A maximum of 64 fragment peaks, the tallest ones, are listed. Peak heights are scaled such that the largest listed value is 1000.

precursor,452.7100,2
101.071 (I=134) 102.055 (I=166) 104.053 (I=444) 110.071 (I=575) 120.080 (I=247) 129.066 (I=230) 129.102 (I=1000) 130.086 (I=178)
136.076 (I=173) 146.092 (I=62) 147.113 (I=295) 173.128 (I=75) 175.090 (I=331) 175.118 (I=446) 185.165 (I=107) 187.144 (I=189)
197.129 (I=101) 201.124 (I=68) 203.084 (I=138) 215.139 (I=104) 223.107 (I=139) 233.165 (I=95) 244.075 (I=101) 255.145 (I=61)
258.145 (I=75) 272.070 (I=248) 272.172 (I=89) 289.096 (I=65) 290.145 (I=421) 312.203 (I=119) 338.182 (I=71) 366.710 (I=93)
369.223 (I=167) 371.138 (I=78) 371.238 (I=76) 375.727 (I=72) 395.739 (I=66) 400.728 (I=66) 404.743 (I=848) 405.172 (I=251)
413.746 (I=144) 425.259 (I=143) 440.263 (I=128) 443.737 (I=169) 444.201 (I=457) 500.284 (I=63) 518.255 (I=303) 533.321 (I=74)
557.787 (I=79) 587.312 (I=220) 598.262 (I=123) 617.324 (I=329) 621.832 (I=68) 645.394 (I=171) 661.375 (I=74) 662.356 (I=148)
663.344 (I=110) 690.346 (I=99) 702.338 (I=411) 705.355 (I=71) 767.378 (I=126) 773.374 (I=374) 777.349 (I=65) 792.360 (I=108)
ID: MADSEVPR
Chance of being right: 99%
Next best: none
Calculated mass: 903.4120 Da
Share of listed intensity explained: 27%
Backbone bonds with an ion: 7 of 7
Neutral mass: 903.405 Da
Marked peaks: 175.118 [y1 +R] | 272.172 [y2 +P] | 371.238 [y3 +V] | 500.284 [y4 +E] | 587.312 [y5 +S] | 702.338 [y6 +D] | 773.374 [y7 +A] | 203.084 [b2 +MA] | 255.145 [y2-NH3] | 175.090 [a2] | 444.201 [parent-NH3^2] | 102.055 [imm E] | 104.053 [imm M]

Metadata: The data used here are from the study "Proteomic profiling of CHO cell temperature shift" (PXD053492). Organism of origin: Cricetulus griseus. Protein digestion was performed with trypsin. Acquisition: HCD on Orbitrap Eclipse.